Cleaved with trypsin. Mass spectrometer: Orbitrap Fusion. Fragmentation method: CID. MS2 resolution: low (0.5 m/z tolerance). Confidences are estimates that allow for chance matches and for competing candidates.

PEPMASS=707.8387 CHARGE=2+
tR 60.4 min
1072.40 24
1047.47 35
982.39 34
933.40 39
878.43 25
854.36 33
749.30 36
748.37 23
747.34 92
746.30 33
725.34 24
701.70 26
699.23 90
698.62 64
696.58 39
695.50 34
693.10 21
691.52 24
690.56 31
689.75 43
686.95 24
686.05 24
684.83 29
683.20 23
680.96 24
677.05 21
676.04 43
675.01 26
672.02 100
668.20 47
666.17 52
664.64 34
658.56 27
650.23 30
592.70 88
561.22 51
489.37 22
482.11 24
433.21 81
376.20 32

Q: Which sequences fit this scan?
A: DDHNWWQGK[TMT6plex] (99%)

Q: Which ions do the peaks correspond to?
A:
- 376.20: y1
- 433.21: y2
- 482.11: b4
- 561.22: y3
- 592.70: y7++
- 650.23: y8++ or b5-H2O
- 668.20: b5
- 698.62: parent-H2O++
- 747.34: y4
- 748.37: y4 M+1
- 854.36: b6
- 933.40: y5
- 982.39: b7
- 1047.47: y6

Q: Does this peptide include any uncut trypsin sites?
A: None.

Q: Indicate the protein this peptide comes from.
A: Peripheral plasma membrane protein CASK (CASK, O14936), residues 652 to 660.

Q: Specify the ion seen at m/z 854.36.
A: m/z 854.36 is assigned as b6, that is, the first 6 residues (DDHNWW), charge 1+.

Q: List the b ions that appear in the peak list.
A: b4, b5, b6 and b7.